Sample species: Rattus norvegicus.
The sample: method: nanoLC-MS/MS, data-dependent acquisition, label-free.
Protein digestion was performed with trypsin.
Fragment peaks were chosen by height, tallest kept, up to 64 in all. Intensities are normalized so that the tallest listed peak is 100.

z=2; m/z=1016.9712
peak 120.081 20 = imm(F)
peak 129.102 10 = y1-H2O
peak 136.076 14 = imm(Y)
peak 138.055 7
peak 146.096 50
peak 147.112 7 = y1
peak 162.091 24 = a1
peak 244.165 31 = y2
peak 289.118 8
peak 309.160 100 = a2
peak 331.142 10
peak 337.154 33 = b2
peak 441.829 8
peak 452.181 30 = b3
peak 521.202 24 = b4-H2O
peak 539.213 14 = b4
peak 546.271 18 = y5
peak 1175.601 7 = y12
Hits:
1. (+26)-YFDSFGDLSSASAIMGNPK, probability 40%